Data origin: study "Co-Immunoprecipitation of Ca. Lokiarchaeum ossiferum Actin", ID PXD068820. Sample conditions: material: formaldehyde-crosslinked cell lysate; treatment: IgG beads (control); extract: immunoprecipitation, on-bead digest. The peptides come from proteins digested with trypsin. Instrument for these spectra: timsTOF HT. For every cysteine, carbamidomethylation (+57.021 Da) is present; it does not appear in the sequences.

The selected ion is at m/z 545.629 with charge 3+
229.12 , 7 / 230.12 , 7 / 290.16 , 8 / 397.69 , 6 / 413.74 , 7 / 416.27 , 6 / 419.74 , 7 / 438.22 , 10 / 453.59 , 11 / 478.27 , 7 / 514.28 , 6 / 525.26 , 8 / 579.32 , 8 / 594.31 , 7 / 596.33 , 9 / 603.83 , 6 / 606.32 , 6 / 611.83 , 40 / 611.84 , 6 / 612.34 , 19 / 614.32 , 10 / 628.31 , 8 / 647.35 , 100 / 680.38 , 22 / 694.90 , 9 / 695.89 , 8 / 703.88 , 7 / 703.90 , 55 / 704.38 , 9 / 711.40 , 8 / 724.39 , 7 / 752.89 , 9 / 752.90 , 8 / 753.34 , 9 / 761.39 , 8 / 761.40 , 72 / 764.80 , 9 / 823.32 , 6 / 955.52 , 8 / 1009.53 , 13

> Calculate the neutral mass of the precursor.
1633.865 Da. Working: subtract the proton mass 1.00728 from the m/z, then multiply by 3.

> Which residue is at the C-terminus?
R, that is, arginine.

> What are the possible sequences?
1. LDLAGRDITTYLQR, 99%

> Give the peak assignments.
416.27 y3; 579.32 y4; 290.16 y4^2+; 680.38 y5; 1009.53 y8; 611.83 y10^2+; 647.35 y11^2+; 703.90 y12^2+; 761.40 y13^2+; 229.12 b2; 955.52 b9; 478.27 b9^2+; 694.90 y12-H2O^2+; 752.89 y13-NH3^2+

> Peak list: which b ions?
b2 and b9.

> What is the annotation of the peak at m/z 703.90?
The signal at m/z 703.90 is annotated y12^2+: the last 12 residues (LAGRDITTYLQR), charge 2+.

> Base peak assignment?
The m/z 647.35 peak is y11^2+, meaning the last 11 residues (AGRDITTYLQR), charge 2+.